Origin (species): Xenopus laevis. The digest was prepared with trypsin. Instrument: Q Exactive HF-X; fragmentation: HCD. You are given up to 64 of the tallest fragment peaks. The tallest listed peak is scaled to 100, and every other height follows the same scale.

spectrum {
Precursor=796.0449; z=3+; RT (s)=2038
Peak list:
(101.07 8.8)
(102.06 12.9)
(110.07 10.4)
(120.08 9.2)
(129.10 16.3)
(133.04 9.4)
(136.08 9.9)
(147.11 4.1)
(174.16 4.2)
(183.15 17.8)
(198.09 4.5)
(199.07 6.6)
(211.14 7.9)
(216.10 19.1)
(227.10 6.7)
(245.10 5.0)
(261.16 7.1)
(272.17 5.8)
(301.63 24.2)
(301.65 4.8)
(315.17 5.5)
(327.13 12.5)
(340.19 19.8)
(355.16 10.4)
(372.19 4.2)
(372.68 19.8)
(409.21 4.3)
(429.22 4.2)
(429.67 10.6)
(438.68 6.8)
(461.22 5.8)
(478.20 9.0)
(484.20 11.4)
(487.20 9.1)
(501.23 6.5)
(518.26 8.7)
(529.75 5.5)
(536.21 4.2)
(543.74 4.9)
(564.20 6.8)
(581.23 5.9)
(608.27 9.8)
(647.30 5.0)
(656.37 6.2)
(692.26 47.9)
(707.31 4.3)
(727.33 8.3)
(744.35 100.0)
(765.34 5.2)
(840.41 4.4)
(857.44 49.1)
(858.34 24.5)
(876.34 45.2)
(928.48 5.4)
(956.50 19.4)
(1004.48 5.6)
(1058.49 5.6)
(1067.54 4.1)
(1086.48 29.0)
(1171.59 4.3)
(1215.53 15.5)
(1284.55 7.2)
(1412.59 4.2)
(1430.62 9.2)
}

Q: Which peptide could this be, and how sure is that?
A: (pyro)-QEADHQPSPIESQVLPEQENK
Assignment confidence: firm

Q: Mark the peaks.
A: 744.35 [y6], 857.44 [y7], 692.26 [b6], 876.34 [b8], 1086.48 [b10], 858.34 [b8-H2O], 340.19 [internal-PIE], 372.68 [y6(2+)], 956.50 [y8], 216.10 [internal-SQ], 183.15 [internal-PI-CO], 129.10 [y1-H2O], 1215.53 [b11], 102.06 [E immonium], 484.20 [internal-PEQE], 429.67 [b8-H2O(2+)], 110.07 [H immonium], 355.16 [internal-PEQ], 608.27 [b11(2+)], 1430.62 [b13], 487.20 [b9(2+)], 478.20 [b9-H2O(2+)], 101.07 [Q immonium], 518.26 [y4], 727.33 [y6-NH3], 211.14 [internal-PI], 1284.55 [b12-H2O], 261.16 [y2], 438.68 [b8(2+)], 564.20 [b5], 227.10 [internal-PE], 501.23 [y4-NH3], 1058.49 [a10], 315.17 [internal-SQV], 765.34 [b14(2+)], 647.30 [y5], 543.74 [b10(2+)], 198.09 [internal-SQ-H2O], 840.41 [y7-NH3], 1171.59 [y10], 1412.59 [b13-H2O], 372.19 [y3-H2O], 429.22 [y7(2+)], 536.21 [a5], 1067.54 [y9-NH3], 147.11 [y1]

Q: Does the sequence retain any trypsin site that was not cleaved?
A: Missed cleavages: none.